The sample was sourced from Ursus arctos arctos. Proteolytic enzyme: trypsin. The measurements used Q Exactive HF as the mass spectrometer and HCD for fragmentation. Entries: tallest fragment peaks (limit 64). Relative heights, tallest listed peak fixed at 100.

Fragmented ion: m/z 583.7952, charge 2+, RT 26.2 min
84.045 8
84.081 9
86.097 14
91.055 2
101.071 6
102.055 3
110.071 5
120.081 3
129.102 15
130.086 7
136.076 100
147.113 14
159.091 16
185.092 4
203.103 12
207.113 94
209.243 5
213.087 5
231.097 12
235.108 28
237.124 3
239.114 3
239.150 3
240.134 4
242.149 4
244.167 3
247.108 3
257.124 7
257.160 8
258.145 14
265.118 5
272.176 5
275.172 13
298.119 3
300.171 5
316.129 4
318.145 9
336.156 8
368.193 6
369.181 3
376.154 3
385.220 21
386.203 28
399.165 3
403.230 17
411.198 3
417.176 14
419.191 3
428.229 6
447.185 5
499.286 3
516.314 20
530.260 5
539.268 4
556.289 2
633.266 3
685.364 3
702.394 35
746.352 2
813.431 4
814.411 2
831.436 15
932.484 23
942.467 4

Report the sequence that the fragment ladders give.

The precursor at m/z 583.7952 with charge 2+ has a neutral mass of 1165.576 Da.

In the y series, reading runs from the C-terminus and begins at water plus a proton (19.018):
y1 147.113: +128.095 = K
y2 275.172: +128.059 = Q
y3 403.230: +128.058 = Q
y4 516.314: +113.084 = L/I
y5 702.394: +186.080 = W
y6 831.436: +129.042 = possibly E
y7 932.484: +101.048 = T
Taking the last y ion from MH+ leaves 234.10 = perhaps A + Y, or F + S, or H + P (order unknown)

Beginning at a proton (1.007), read the b ions from the N-terminus:
b2 235.108: +234.101 = perhaps A + Y, or F + S, or H + P (order unknown)
b3 336.156: +101.048 = T

Reading, N- to C-terminus: <234.101>T<129.042>WLQQK (unresolved stretches are given as masses). L is written for L/I.

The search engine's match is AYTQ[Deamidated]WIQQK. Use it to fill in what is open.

Gap 234.101 -> AY (234.100)
Gap 129.042 -> Q[Deamidated] (129.043)
Total: 1165.577 Da calculated, 1165.576 Da from the precursor.

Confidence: 0.99
Fragment assignments: 84.045 -> Imm-Q-NH3, 84.081 -> Imm-K-NH3, 86.097 -> Imm-L/I, 101.071 -> Imm-Q, 129.102 -> y1-H2O, 130.086 -> y1-NH3, 136.076 -> Imm-Y, 147.113 -> y1, 159.091 -> Imm-W, 203.103 -> internal TQ[Deamidated]-CO, 207.113 -> a2, 213.087 -> internal TQ[Deamidated]-H2O, 231.097 -> internal TQ[Deamidated], 235.108 -> b2, 237.124 -> internal YT-CO, 242.149 -> internal IQ, 247.108 -> internal YT-H2O, 257.124 -> internal QQ, 257.160 -> y2-H2O, 258.145 -> y2-NH3, 265.118 -> internal YT, 272.176 -> internal WI-CO, 275.172 -> y2, 300.171 -> internal WI, 316.129 -> internal Q[Deamidated]W, 318.145 -> b3-H2O, 336.156 -> b3, 385.220 -> y3-H2O, 386.203 -> y3-NH3, 399.165 -> internal TQ[Deamidated]W-H2O, 403.230 -> y3, 417.176 -> internal TQ[Deamidated]W, 428.229 -> internal WIQ, 447.185 -> b4-H2O, 499.286 -> y4-NH3, 516.314 -> y4, 530.260 -> internal TQ[Deamidated]WI, 539.268 -> y8-H2O 2+, 556.289 -> internal WIQQ, 633.266 -> b5-H2O, 685.364 -> y5-NH3, 702.394 -> y5, 746.352 -> b6-H2O, 814.411 -> y6-NH3, 831.436 -> y6, 932.484 -> y7